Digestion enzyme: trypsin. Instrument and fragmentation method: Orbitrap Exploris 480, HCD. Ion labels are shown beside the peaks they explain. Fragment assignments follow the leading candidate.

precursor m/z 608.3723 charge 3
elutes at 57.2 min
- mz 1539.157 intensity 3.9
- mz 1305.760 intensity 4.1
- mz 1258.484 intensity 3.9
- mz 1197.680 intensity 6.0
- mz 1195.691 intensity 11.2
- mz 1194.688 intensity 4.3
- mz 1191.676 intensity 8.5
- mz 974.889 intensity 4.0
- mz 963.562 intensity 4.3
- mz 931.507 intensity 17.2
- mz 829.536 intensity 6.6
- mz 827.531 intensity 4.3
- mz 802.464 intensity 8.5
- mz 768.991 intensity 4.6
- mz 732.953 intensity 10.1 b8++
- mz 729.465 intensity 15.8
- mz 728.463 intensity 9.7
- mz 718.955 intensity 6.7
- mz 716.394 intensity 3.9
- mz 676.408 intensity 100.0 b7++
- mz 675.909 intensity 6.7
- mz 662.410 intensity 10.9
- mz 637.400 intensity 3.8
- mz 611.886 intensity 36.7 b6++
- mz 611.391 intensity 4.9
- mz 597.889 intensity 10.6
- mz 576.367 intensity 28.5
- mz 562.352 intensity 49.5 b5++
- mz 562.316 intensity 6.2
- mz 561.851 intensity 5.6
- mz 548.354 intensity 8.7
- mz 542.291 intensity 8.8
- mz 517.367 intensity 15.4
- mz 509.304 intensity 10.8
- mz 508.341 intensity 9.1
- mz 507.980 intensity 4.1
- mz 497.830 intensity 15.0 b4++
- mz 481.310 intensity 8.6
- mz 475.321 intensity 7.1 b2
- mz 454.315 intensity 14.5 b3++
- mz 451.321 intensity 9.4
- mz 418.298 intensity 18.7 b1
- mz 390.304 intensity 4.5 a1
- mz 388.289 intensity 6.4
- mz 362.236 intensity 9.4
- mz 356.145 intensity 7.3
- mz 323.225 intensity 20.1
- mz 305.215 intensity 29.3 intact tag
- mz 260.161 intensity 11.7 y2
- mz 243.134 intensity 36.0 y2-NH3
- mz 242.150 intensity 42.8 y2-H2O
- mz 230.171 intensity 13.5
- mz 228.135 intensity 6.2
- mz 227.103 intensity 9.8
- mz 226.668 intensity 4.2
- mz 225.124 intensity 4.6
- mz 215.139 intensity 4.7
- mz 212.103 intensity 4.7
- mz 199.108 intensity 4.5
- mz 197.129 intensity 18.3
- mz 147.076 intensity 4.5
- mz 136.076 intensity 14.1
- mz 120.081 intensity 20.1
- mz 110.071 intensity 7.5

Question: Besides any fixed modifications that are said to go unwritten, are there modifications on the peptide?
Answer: Yes: a TMTpro tag on the N-terminus and a TMTpro tag on K3.

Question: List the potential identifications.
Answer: [+304.2071]-LGK[+304.2071]SEVELVQL (confidence 0.99)

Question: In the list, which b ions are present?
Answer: b1, b2, b3, b4, b5, b6, b7 and b8.